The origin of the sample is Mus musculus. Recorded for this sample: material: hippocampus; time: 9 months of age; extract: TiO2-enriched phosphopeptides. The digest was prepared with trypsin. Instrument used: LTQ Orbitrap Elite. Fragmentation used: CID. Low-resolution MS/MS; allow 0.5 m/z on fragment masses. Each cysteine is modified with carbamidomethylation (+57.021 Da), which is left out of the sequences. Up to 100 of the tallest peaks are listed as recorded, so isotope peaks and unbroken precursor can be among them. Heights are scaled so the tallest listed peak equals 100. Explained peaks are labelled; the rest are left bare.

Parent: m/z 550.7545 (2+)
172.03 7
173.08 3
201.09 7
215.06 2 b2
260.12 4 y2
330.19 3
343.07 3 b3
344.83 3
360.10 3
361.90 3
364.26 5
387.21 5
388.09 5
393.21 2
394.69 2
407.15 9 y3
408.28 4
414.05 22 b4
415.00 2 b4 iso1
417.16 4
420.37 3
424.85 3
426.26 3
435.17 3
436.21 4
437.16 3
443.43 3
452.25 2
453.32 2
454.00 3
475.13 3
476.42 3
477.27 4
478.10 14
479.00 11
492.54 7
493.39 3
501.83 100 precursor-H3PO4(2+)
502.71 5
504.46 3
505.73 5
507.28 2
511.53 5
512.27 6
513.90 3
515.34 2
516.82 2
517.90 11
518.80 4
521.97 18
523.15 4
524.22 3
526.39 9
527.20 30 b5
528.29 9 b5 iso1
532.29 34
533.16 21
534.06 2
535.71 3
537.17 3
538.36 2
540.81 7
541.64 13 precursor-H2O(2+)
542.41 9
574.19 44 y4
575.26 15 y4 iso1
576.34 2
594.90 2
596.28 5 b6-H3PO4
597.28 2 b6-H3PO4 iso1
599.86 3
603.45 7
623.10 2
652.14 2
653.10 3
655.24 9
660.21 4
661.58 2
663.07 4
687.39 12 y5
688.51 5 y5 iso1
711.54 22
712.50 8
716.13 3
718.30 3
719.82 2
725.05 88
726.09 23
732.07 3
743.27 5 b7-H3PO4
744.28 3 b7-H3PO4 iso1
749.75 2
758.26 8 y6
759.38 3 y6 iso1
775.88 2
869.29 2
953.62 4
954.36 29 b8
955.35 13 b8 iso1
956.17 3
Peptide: [Acetyl]-GDQALS[Phospho]FLK
Estimated probability: 99%
Formula: C46H74N11O18P; Intensity explained: 41%; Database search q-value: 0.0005; Taxon: Mus musculus; Precursor neutral mass: 1099.494 Da; Residues the ladder does not order: G1-D2